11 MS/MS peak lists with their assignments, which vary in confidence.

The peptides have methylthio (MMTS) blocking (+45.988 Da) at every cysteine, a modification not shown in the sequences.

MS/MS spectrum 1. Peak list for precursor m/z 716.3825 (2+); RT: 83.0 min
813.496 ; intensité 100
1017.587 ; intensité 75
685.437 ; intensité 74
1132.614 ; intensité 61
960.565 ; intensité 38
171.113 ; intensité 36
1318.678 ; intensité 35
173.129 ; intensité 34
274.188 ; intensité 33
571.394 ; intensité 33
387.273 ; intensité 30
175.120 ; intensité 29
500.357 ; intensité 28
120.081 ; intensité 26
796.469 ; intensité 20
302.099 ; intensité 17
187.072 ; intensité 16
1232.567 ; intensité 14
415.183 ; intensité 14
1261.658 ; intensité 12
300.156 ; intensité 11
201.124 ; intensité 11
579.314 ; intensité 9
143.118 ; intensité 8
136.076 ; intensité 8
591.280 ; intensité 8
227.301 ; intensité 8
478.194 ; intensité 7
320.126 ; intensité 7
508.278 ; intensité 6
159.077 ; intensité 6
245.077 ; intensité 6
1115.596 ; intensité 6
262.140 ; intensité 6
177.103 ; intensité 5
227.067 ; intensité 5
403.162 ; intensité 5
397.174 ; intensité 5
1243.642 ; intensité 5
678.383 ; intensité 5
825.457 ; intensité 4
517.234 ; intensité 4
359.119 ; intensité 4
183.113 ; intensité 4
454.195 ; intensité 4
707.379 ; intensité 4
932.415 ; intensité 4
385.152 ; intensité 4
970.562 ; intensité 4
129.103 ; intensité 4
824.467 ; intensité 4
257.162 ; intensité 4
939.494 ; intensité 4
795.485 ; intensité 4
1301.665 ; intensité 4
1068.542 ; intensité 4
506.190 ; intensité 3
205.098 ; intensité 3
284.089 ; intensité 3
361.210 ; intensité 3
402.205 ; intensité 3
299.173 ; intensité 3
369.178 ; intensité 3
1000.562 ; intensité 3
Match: unidentified

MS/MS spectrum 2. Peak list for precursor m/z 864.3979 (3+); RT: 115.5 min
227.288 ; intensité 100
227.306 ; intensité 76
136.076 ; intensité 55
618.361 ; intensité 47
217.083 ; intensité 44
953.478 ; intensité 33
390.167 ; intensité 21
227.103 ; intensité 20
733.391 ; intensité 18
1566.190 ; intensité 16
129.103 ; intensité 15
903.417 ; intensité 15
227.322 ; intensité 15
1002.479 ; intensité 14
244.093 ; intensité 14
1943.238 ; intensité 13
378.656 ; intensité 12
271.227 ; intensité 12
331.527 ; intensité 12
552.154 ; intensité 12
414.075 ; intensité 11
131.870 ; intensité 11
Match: not identified

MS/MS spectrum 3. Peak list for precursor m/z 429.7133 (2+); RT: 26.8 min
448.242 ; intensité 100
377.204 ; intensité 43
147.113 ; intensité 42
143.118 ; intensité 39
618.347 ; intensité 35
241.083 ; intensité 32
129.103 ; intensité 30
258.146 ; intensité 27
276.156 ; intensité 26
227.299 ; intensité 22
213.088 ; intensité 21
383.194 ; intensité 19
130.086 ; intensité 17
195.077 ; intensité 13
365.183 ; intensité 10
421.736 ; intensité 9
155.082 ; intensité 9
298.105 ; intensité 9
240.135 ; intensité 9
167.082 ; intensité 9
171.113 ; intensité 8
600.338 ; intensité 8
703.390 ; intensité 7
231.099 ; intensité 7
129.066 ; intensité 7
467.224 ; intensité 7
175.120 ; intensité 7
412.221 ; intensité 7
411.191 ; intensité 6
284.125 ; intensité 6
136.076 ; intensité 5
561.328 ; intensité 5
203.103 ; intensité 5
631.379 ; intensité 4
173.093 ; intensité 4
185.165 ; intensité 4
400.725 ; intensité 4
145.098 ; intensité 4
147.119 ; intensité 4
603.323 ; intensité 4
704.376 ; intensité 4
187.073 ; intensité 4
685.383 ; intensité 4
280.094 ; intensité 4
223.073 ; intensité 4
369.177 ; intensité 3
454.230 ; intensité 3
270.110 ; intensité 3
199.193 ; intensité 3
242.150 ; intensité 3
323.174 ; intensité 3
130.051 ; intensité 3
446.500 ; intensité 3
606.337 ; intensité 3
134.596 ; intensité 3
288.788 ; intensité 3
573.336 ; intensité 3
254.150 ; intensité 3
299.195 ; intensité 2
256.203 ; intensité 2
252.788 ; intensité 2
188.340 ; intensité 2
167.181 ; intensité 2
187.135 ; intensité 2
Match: not identified

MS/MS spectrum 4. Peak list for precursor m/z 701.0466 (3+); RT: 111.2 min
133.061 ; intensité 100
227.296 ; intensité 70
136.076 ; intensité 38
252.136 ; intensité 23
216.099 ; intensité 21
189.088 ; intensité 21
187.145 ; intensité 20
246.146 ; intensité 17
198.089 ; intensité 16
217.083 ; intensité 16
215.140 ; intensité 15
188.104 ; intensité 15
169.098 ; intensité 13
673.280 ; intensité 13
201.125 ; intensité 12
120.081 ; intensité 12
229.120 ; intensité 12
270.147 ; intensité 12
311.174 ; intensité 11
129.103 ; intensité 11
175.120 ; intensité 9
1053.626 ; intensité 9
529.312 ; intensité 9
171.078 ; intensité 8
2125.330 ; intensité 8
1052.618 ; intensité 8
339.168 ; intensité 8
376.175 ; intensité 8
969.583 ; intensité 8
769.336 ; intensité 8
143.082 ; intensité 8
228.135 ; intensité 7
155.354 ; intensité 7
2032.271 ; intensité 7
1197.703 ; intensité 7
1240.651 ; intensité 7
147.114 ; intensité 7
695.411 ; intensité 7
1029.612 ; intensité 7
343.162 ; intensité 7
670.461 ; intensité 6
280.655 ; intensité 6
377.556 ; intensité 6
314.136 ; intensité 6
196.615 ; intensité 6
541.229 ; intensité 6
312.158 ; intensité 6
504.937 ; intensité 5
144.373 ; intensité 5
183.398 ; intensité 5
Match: no confident match

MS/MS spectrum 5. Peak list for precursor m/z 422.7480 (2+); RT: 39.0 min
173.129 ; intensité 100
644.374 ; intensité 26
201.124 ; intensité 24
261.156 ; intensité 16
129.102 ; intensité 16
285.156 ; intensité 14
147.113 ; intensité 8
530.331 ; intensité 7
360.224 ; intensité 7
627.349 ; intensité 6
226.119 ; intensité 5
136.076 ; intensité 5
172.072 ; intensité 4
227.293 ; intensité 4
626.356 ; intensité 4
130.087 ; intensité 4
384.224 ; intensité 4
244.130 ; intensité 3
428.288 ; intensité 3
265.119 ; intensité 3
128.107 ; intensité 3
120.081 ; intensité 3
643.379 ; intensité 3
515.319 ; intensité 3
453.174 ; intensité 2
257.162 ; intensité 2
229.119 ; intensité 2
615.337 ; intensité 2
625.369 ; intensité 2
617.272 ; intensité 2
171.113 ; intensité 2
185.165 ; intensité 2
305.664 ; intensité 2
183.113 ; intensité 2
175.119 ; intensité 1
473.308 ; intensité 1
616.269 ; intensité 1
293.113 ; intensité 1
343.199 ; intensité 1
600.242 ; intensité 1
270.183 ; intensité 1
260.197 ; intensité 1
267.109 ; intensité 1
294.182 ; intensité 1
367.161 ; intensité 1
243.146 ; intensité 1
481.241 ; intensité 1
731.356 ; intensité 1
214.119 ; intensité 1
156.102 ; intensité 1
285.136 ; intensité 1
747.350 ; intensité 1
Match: SINGLVNK
Probability correct: 95%
Other possibilities: nothing close
Calculated monoisotopic mass: 843.4814 Da
Backbone bonds with an ion: 6 of 7
Stretches of unproven order: S1-I2
Assigned peaks: y1 147.113, y2 261.156, y3 360.224, y4 473.308, y5 530.331, y6 644.374, b2 201.124, y1-H2O 129.102, y1-NH3 130.087, y2-H2O 243.146, y2-NH3 244.130, y3-NH3 343.199, y6-NH3 627.349, b2-H2O 183.113, a2 173.129, int. GL 171.113, int. NG 172.072, int. VN 214.119, int. GLV 270.183, int. ING 285.156, int. NGLV 384.224

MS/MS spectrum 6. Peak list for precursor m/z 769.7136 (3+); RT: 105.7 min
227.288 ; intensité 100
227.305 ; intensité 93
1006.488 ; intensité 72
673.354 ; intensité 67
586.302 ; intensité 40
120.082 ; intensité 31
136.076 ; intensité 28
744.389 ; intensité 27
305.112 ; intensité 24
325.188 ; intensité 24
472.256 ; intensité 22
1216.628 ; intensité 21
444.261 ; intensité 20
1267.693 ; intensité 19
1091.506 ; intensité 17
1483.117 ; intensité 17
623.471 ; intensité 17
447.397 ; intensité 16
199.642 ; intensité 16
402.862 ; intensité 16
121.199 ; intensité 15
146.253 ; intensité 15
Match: no reliable match

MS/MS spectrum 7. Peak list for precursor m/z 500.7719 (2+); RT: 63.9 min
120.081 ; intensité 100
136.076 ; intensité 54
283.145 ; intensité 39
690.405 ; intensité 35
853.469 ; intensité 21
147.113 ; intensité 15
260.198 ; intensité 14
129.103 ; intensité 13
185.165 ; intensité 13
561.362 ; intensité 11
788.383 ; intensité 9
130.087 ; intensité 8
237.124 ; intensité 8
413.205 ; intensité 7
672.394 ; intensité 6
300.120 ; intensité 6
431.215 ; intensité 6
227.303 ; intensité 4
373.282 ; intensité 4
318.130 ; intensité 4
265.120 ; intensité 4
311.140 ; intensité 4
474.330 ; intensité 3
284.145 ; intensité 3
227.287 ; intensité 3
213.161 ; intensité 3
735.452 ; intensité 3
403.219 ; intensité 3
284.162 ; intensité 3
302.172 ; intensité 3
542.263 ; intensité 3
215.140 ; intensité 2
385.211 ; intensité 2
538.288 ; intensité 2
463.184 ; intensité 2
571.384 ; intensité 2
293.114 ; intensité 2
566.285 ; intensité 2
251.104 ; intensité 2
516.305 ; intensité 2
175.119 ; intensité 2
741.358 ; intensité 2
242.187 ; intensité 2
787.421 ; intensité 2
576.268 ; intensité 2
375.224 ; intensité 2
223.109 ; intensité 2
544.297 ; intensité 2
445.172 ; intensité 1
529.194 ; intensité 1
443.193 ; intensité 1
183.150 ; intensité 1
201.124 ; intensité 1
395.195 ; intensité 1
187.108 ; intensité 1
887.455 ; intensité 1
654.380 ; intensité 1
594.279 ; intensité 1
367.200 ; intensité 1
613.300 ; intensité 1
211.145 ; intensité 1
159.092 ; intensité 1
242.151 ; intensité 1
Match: FYESTLLK
Probability correct: 99%
Other possibilities: nothing close
Calculated monoisotopic mass: 999.5277 Da
Backbone bonds with an ion: 7 of 7
Stretches of unproven order: none
Assigned peaks: y1 147.113, y2 260.198, y3 373.282, y4 474.330, y5 561.362, y6 690.405, y7 853.469, b2 311.140, y1-H2O 129.103, y1-NH3 130.087, y2-H2O 242.187, y6-H2O 672.394, a2 283.145, int. TL 215.140, int. YE-CO 265.120, int. STL-H2O 284.162, int. YE 293.114, int. EST-H2O 300.120, int. STL 302.172, int. EST 318.130, int. ESTL 431.215, immonium F 120.081, immonium Y 136.076

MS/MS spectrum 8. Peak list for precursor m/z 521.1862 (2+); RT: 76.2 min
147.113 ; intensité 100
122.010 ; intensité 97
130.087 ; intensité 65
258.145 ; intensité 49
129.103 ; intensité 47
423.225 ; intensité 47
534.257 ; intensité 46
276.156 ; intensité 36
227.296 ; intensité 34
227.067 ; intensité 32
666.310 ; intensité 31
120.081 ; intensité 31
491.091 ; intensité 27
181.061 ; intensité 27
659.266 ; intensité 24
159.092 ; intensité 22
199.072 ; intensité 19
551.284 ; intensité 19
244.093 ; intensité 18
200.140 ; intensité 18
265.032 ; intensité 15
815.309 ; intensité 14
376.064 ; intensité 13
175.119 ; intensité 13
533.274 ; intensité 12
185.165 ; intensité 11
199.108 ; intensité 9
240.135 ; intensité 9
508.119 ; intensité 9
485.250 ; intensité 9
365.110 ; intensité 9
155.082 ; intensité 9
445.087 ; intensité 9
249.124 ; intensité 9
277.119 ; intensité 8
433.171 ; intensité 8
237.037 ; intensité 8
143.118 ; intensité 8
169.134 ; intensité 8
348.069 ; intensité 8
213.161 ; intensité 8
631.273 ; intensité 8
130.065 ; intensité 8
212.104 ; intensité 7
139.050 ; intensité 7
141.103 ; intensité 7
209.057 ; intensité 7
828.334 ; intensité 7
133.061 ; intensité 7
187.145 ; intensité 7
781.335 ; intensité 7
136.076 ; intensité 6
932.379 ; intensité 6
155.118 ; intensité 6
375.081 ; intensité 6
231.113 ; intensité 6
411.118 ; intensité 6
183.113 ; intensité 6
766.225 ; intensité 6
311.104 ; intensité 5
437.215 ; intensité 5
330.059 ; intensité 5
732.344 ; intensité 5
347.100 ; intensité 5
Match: no confident match

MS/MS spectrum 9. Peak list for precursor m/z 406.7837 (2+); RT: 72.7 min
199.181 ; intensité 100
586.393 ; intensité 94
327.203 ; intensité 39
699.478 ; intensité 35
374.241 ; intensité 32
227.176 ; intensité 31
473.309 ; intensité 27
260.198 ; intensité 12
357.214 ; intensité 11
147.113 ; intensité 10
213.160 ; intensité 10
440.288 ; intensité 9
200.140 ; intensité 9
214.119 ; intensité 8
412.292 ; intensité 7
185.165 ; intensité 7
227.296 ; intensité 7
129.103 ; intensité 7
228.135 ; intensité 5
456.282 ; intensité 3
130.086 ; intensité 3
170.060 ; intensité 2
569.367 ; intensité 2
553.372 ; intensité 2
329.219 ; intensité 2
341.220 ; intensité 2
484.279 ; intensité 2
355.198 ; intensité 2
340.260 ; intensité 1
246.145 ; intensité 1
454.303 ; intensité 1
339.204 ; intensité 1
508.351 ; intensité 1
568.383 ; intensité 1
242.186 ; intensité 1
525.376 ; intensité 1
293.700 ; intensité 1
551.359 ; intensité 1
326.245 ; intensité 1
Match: LLLVNLK
Probability correct: 90%
Other possibilities: nothing close
Calculated monoisotopic mass: 811.5531 Da
Backbone bonds with an ion: 6 of 6
Stretches of unproven order: none
Assigned peaks: y1 147.113, y2 260.198, y3 374.241, y4 473.309, y5 586.393, y5 2+ 293.700, y6 699.478, b2 227.176, b3 340.260, b5 553.372, y1-H2O 129.103, y1-NH3 130.086, y2-H2O 242.186, y3-NH3 357.214, y4-NH3 456.282, y5-NH3 569.367, a2 199.181, a5 525.376, int. LV-CO 185.165, int. NL-CO 200.140, int. LV 213.160, int. VN 214.119, int. NL 228.135, int. LLV 326.245, int. LVN 327.203, int. LLVN 440.288

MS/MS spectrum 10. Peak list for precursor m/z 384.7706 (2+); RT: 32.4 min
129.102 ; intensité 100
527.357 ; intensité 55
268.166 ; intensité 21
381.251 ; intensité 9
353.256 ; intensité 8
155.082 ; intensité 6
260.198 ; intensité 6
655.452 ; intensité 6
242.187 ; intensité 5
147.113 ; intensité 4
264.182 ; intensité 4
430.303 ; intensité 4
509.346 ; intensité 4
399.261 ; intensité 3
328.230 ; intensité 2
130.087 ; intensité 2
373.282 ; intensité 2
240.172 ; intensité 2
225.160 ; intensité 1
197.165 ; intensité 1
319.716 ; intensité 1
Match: IKPGLLK
Probability correct: 95%
Other possibilities: nothing close
Calculated monoisotopic mass: 767.5269 Da
Backbone bonds with an ion: 6 of 6
Stretches of unproven order: none
Assigned peaks: y1 147.113, y2 260.198, y3 373.282, y4 430.303, y5 527.357, y5 2+ 264.182, y6 655.452, y6 2+ 328.230, b2 242.187, b5 509.346, y1-H2O 129.102, y1-NH3 130.087, y6-NH3 2+ 319.716, b2-NH3 225.160, int. PGL 268.166, int. PGLL 381.251

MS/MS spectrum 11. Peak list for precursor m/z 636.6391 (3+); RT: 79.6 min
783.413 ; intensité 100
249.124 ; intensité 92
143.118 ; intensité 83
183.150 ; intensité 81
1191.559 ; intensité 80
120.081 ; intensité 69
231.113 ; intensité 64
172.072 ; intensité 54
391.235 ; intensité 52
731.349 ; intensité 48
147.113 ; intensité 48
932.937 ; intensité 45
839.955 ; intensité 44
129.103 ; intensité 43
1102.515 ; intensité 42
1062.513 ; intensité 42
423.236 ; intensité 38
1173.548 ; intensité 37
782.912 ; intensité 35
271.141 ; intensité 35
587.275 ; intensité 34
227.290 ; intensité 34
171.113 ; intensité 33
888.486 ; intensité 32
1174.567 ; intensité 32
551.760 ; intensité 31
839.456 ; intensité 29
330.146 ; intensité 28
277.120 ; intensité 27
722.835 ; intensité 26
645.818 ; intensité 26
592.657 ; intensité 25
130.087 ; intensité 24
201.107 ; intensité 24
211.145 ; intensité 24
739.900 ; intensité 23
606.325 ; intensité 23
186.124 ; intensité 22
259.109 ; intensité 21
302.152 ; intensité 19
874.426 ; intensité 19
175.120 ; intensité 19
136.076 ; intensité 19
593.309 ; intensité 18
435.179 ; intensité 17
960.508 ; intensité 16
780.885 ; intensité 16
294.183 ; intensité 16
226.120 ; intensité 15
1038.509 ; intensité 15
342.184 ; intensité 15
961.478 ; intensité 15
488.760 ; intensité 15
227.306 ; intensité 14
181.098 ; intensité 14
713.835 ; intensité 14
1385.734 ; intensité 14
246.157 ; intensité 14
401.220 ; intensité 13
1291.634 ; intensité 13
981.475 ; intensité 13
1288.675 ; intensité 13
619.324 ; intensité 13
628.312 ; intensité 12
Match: unknown

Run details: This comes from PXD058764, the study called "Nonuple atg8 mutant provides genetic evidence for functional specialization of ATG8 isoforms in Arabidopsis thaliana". Sample origin: Arabidopsis thaliana. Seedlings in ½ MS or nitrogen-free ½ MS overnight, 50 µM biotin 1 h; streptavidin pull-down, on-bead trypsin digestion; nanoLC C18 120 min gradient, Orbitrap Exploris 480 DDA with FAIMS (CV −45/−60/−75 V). Recorded for this sample: strain: Col-0; material: seedlings, 7-day-old; extract: streptavidin pull-down of biotinylated proteins, on-bead trypsin digest. Cleaved with trypsin. Fragmentation was carried out by HCD, with Orbitrap Exploris 480 as the instrument.